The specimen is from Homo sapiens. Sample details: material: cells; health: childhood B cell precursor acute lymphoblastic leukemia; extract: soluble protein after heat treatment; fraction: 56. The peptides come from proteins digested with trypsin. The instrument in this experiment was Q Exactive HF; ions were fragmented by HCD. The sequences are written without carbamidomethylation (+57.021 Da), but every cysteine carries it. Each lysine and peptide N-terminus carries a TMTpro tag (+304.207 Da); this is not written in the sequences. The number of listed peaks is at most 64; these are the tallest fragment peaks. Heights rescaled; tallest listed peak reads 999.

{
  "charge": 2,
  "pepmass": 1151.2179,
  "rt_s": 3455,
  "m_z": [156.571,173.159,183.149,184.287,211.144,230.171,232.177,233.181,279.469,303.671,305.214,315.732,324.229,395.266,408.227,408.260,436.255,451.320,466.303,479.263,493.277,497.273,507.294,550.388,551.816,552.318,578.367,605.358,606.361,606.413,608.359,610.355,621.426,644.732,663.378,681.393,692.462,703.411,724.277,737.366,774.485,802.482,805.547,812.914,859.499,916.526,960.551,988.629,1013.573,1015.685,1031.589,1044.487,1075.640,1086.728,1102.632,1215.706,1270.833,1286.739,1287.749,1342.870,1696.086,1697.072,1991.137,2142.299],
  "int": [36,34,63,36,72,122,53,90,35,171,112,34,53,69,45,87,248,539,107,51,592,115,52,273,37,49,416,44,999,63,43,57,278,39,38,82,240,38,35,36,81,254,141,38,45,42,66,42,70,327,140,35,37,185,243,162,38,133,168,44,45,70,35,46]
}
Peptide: MGLPVGTAAIAPIIAAVK - 99%
Elemental formula: C94[13C]14H187N21[15N]4O26S | Theoretical neutral mass: 2300.4151 Da | Backbone bonds with an ion: 16 of 17 | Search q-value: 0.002 | Protein: Zinc phosphodiesterase ELAC protein 2 (ELAC2, Q9BQ52) | Species: Homo sapiens | Precursor neutral mass: 2300.421 Da | Termini: one end was not made by the enzyme | Residues whose order the peaks leave open: P12-I13
Annotation:
606.361: b(3)
493.277: b(2)
451.320: y(1)
578.367: a(3)
1015.685: y(7)
621.426: y(3)
550.388: y(2)
802.482: b(5)
436.255: b(1)
1102.632: b(9)
692.462: y(4)
1086.728: y(8)
1287.749: b(11) iso1
1215.706: b(10)
805.547: y(5)
1031.589: b(8)
1286.739: b(11)
497.273: internal PVGTAA
305.214: intact tag
466.303: internal PIIAA
408.260: a(1)
774.485: a(5)
211.144: internal LP
1013.573: b(8)-H2O
395.266: internal IAPI
960.551: b(7)
183.149: internal LP-CO
324.229: internal PII
859.499: b(6)
1270.833: y(10)
703.411: b(4)